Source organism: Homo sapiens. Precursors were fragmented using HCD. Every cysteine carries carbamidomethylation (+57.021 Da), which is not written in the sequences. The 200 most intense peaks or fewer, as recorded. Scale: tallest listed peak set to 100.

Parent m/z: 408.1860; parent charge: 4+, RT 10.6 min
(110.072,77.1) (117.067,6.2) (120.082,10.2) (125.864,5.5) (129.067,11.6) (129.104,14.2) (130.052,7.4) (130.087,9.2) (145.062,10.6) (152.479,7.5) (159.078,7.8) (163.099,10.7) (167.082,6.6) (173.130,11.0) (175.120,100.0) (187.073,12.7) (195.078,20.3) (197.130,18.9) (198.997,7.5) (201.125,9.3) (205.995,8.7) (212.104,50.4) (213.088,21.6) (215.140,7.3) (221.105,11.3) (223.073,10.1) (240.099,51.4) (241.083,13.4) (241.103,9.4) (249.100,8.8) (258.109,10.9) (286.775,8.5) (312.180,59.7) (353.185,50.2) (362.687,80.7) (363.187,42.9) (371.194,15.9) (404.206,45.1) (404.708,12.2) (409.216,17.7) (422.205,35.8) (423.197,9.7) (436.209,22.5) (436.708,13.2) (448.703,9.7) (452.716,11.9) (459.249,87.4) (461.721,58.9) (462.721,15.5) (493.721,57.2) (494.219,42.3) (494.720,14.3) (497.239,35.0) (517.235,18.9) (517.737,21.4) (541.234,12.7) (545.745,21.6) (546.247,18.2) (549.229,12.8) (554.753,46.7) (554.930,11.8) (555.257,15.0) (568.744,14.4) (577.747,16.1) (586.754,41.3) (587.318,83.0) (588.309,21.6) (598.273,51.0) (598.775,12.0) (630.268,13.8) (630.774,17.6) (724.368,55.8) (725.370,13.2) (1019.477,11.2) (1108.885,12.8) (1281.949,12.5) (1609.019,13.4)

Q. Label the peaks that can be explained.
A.
  175.12 y1 +R
  312.18 y2 +H
  459.25 y3 +F
  724.37 y5 +HQ
  362.69 y5^2
  436.21 y6^2 +M[+15.9949]
  493.72 y7^2 +D
  586.75 y9^2 +GE
  630.27 y10^2 +S
  258.11 b2 +QE
  371.19 b3 +L
  404.21 y6-CH4SO^2
  461.72 y7-CH4SO^2
  549.23 y8-H2O^2
  554.75 y9-CH4SO^2
  577.75 y9-H2O^2
  598.27 y10-CH4SO^2
  240.10 b2-H2O
  241.08 b2-NH3
  353.19 b3-H2O
  497.24 b5-H2O
  117.07 SG-CO internal
  145.06 SG internal
  159.08 GE-CO internal
  173.13 LS-CO internal
  187.07 GE internal
  201.13 LS internal
  110.07 imm H
  120.08 imm F
  241.10 b2-H2O 13C
  363.19 y5^2 13C
  404.71 y6-CH4SO^2 13C
  436.71 y6^2 13C
  494.22 y7^2 13C
  494.72 y7^2 13C2
  555.26 y9-CH4SO^2 13C
  598.78 y10-CH4SO^2 13C
  630.77 y10^2 13C
  725.37 y5 13C

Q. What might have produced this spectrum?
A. QELSGEDM[+15.9949]HQFHR
Certainty: 0.99
Competing matches: none

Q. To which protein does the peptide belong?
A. Translin-associated protein X (TSNAX, Q99598), residues 106 to 118.

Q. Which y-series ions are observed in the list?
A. y1, y2, y3, y5, y6, y7, y9 and y10.

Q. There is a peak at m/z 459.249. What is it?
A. m/z 459.249 is y3: the last 3 residues (FHR), charge 1+.

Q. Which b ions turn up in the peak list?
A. b2 and b3.